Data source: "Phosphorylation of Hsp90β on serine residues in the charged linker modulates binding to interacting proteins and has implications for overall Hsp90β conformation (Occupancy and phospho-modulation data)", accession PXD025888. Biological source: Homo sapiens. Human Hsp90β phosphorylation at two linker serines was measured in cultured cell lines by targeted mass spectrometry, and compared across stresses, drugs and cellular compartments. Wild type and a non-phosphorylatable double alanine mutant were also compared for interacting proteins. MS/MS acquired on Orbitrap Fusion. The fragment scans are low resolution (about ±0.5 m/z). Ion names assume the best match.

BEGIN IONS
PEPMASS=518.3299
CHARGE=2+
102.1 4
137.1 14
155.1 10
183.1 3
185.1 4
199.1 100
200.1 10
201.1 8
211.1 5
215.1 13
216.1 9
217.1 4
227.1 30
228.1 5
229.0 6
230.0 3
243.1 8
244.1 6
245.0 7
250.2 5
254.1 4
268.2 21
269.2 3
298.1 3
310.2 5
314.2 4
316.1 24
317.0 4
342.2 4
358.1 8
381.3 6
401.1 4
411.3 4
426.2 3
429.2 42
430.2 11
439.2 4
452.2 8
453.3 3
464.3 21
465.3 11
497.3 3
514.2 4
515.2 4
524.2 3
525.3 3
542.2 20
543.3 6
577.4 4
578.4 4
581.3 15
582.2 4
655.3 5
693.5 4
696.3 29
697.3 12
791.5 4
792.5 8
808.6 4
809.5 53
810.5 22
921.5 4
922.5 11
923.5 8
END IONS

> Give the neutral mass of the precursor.
By the relation M = (m/z − 1.00728) × 2, M is 1034.645 Da.

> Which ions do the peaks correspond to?
155.1 y1
268.2 y2
381.3 y3
452.2 y4
581.3 y5
696.3 y6
809.5 y7
922.5 y8
227.1 b2
655.3 b6
137.1 y1-H2O
250.2 y2-H2O
791.5 y7-H2O
792.5 y7-NH3
199.1 a2
453.3 y4 M+1
582.2 y5 M+1
697.3 y6 M+1
810.5 y7 M+1
923.5 y8 M+1

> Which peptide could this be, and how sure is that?
#1 LLIDEAILK[Label:13C(6)15N(2)] - 99%

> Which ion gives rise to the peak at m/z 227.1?
m/z 227.1 corresponds to b2, i.e. the first 2 residues (LL), charge 1+.

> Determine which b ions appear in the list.
b2 and b6.

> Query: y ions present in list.
y1, y2, y3, y4, y5, y6, y7 and y8.

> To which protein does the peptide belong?
Serine--tRNA ligase, cytoplasmic (SARS1, P49591), residues 108 to 116.